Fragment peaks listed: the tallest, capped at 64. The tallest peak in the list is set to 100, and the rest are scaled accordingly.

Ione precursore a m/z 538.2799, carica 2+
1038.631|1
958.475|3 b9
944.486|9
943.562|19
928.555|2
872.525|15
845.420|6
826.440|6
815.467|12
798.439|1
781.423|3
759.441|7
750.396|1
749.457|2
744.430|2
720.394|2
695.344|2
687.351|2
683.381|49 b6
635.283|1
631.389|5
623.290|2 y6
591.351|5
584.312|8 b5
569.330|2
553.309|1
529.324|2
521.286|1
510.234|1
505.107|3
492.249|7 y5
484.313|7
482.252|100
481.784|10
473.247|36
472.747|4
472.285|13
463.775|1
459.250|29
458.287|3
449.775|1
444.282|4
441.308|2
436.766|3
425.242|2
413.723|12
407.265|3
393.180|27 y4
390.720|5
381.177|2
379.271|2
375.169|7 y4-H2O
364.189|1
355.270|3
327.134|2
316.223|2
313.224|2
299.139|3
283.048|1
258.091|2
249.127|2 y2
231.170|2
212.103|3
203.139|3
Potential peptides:
1. ILPEMVGSMV (0.99)
PTMs: none
Chemical formula: C47H82N10O14S2
Error: -0.1 ppm
Intensity explained: 21%
Protein's organism: Homo sapiens
Residues whose order the peaks leave open: I1-E4, G7-S8
Another precursor seems to contribute: KLLEFQLAL [z=2] - y2 203.14, y3 316.22, b3 355.27, y4 444.28, b4 484.31, y5 591.35, y6 720.39, b6 759.44, b7 872.53, b8 943.56

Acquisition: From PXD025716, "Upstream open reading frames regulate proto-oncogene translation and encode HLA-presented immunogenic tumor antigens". Species: Homo sapiens. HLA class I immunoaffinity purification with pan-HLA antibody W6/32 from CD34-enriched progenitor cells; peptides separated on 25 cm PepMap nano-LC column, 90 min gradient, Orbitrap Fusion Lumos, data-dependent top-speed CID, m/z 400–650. The sample: material: CD34-enriched hematopoietic progenitor cells from mobilized blood; clinical group: benign (no hematological malignancy); extract: HLA class I peptides (W6/32 immunoaffinity); method: nano-LC-MS/MS, Orbitrap Fusion Lumos, CID, positive. The peptides under study were measured in the absence of a protease digestion step. Tandem mass spectra were obtained by CID.